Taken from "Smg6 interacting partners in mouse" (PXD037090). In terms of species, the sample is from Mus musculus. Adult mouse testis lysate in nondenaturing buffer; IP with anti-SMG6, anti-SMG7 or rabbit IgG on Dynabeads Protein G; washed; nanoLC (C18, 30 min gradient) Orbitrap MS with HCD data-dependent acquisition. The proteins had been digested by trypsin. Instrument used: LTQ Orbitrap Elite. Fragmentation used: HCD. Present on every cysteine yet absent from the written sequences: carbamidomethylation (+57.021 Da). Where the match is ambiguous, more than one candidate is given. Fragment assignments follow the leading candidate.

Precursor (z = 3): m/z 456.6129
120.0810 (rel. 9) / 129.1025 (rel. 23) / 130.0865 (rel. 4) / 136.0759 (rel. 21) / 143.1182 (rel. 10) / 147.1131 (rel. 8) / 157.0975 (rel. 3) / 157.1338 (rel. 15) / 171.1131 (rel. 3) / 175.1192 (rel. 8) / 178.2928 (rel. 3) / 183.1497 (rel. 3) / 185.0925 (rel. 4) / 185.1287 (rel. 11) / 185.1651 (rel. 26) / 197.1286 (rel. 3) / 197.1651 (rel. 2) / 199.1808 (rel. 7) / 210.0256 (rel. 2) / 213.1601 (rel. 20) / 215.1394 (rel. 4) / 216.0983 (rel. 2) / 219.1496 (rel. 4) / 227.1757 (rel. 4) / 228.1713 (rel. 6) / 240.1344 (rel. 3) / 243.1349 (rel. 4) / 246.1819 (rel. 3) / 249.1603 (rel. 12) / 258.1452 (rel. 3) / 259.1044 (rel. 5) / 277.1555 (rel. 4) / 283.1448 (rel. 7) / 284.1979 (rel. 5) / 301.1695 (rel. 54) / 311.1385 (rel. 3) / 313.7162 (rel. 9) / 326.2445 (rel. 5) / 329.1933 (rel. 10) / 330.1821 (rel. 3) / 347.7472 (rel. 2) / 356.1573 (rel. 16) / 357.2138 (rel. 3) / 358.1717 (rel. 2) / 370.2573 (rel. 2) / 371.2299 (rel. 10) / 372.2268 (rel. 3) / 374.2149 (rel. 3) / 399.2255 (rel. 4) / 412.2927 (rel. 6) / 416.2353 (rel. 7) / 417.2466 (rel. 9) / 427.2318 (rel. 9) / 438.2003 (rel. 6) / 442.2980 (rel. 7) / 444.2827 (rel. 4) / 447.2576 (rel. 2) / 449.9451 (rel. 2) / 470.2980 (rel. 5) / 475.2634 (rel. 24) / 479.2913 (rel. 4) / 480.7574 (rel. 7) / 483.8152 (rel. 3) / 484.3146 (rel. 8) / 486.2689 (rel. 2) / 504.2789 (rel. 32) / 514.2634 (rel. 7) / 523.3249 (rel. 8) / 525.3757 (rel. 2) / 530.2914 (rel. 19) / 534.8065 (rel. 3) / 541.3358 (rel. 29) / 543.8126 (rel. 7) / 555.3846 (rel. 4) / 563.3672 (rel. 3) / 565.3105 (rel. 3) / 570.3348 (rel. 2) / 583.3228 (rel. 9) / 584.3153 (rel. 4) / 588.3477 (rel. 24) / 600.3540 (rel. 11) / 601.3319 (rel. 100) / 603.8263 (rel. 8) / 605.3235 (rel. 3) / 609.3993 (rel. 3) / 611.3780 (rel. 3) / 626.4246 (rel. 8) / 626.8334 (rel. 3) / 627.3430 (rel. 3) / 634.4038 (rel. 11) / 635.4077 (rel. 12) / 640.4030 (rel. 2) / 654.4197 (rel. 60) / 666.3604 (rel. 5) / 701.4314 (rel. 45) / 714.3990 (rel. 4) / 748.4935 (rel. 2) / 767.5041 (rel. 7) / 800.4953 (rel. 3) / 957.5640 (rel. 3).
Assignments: {"y1": 147.1131, "y2": 246.1819, "y4": 417.2466, "y5": 504.2789, "y6": 601.3319, "y6++": 301.1695, "b2": 185.1287, "b3": 284.1979, "b4": 412.2927, "b5": 541.3358, "b6": 654.4197, "b7": 767.5041, "y1-H2O": 129.1025, "y1-NH3": 130.0865, "y2-H2O": 228.1713, "y5-H2O": 486.2689, "y6-H2O": 583.3228, "b5-H2O": 523.3249, "a2": 157.1338, "a6": 626.4246, "internal SGN": 259.1044, "internal PSGN": 356.1573, "internal VKE": 357.2138, "internal SGNV": 358.1717, "internal KEI": 371.2299, "internal LVKE": 470.2980, "internal KEIL": 484.3146}
Potential peptides:
- ALVKEILPSGNVK, 99%
PTMs: none | Chemical formula: C62H110N16O18 | Precursor error: -1.1 ppm | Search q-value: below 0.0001 | From protein: Tudor domain-containing protein 1 (Tdrd1, Q99MV1) | Protein positions: 776-788 | Species: Mus musculus | Residues whose order the peaks leave open: A1-L2, G10-N11
Another precursor seems to contribute: LVIITAGAR (2+, m/z 457.29): y1 175.1192, b2 213.1601, b3 326.2445, y4 374.2149, y5 475.2634, y6 588.3477, y7 701.4314, y8 800.4953